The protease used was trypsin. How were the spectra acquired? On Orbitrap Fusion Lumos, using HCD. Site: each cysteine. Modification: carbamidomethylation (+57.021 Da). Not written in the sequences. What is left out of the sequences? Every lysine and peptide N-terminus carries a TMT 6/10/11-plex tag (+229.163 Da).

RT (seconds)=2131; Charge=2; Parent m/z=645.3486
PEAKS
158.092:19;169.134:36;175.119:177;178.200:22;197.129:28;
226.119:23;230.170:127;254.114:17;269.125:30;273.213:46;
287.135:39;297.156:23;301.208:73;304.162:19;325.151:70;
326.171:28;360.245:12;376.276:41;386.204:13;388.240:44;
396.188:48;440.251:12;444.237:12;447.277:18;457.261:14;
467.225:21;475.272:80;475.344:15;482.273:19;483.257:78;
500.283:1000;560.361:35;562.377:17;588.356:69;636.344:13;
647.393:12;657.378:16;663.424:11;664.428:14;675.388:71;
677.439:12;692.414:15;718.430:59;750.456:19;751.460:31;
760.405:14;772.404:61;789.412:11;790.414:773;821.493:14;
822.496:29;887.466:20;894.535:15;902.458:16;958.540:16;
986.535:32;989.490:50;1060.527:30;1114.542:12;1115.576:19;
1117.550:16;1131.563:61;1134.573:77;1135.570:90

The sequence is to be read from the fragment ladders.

The precursor ion (m/z 645.3486, charge 2+) has a neutral mass of 1288.683 Da.

With water plus a proton (19.018) as the starting point, the y ladder from the C-terminus reads:
y1 175.119: +156.101 = R
y2 304.162: +129.043 = E
y4 500.283: +196.121 = a gap (could be P + V, in either order)
y? 902.458: +402.175 = a gap, left open
y? 989.490: +87.032 = S
From the final y ion to the whole peptide (MH+): 300.20 = A with the terminal +229.16

With a proton (1.007) as the starting point, the b ladder from the N-terminus reads:
b1 301.208: +300.201 = A with the terminal +229.16
b2 388.240: +87.032 = S
b3 475.272: +87.032 = S
b4 588.356: +113.084 = L/I
b5 675.388: +87.032 = S
b6 790.414: +115.026 = D
b7 887.466: +97.052 = P
b8 986.535: +99.069 = V
b9 1115.576: +129.041 = E
Remaining mass between the last b ion and MH+ - H2O: 156.10 = R

The peptide ASSLSDPVER is the match, with a theoretical mass of 1288.683 Da. Note that the steps do not separate L from I.

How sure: almost certain, 99%
Peak labels: 175.12 y1 | 304.16 y2 | 500.28 y4 | 902.46 y8 | 989.49 y9 | 301.21 b1 | 388.24 b2 | 475.27 b3 | 588.36 b4 | 675.39 b5 | 790.41 b6 | 887.47 b7 | 986.54 b8 | 1115.58 b9 | 158.09 y1-NH3 | 287.14 y2-NH3 | 386.20 y3-NH3 | 482.27 y4-H2O | 483.26 y4-NH3 | 457.26 b3-H2O | 657.38 b5-H2O | 772.40 b6-H2O | 273.21 a1 | 360.25 a2 | 447.28 a3 | 560.36 a4 | 647.39 a5 | 958.54 a8 | 636.34 precursor-H2O²⁺ | 169.13 PV-CO internal | 197.13 PV internal | 326.17 PVE internal | 230.17 intact tag